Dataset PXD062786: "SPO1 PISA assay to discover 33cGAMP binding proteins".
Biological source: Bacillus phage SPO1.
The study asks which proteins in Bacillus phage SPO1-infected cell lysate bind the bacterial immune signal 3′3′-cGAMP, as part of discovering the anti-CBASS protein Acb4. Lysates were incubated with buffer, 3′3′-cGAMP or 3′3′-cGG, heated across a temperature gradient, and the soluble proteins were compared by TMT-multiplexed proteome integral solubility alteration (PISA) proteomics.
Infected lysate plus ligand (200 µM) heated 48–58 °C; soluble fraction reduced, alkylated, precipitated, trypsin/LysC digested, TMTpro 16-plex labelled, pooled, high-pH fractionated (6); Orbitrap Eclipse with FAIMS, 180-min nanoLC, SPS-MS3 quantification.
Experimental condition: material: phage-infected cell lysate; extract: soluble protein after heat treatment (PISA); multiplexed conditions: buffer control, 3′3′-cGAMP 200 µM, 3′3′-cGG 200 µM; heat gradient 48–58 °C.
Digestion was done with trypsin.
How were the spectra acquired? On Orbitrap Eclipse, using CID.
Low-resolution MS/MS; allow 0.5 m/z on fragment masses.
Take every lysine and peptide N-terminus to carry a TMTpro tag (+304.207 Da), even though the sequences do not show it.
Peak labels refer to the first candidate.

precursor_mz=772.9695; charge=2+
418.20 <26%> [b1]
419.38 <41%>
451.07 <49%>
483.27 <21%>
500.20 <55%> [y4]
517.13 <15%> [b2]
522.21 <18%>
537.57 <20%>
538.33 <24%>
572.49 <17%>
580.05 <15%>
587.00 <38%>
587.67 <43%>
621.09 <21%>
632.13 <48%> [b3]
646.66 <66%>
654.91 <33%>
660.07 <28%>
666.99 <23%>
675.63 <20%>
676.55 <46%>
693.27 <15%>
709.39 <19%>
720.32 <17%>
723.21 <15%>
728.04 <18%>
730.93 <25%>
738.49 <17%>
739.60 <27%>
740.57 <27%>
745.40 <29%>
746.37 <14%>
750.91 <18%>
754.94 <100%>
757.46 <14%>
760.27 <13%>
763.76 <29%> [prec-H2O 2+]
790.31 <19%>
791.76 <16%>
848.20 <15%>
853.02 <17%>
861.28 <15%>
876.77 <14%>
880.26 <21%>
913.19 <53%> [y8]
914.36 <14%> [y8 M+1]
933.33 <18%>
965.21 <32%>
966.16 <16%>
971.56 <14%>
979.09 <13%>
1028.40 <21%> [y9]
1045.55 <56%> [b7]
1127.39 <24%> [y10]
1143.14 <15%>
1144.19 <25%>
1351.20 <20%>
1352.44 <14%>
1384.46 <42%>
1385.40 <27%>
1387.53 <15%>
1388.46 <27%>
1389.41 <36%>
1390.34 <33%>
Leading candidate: LVDVAQDVIIR
P(correct): 90%
Formula: C63[13C]7H122N16[15N]2O20; Mass error: -0.9 ppm; Share of listed intensity explained: 20%; Cleavages seen: 4 of 10; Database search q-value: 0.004; Residues the ladder does not order: V4-D7, V8-R11